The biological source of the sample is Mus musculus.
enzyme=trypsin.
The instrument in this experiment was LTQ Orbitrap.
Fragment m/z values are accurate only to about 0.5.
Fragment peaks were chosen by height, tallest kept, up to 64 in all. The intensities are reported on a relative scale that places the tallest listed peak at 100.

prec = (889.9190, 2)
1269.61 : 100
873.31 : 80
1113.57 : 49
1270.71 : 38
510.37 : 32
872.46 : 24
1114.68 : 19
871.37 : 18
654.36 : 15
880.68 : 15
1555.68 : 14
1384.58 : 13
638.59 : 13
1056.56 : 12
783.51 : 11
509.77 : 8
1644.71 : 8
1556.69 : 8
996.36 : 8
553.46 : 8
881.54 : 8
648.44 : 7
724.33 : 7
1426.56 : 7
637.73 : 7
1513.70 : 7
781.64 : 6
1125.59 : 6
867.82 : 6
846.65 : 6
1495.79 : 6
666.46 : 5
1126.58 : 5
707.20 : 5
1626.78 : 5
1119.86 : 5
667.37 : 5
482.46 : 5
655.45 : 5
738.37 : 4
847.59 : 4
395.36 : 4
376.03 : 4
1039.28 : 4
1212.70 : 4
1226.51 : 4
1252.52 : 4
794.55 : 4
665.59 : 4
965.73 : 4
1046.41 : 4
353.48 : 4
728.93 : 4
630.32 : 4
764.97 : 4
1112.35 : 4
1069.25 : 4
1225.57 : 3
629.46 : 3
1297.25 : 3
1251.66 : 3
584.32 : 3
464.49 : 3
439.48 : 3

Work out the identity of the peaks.
  553.46 y5
  654.36 y6
  783.51 y7
  1056.56 y9
  1113.57 y10
  1212.70 y11
  1269.61 y12
  1384.58 y13
  1513.70 y14
  1644.71 y15
  395.36 b3
  510.37 b4
  666.46 b6
  996.36 b9
  1125.59 b10
  1226.51 b11
  1426.56 b13
  1555.68 b14
  1251.66 y12-H2O
  1252.52 y12-NH3
  1495.79 y14-H2O
  648.44 b6-H2O
  880.68 precursor-H2O^2
  655.45 y6 13C
  1114.68 y10 13C
  1126.58 b10 13C
  1270.71 y12 13C
  1556.69 b14 13C

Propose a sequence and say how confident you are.
K[+6.0201]MEDGVGC[+57.0215]LETAEEAK[+6.0201] (confident, 99%)

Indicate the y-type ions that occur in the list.
y5, y6, y7, y9, y10, y11, y12, y13, y14 and y15.

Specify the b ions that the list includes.
b3, b4, b6, b9, b10, b11, b13 and b14.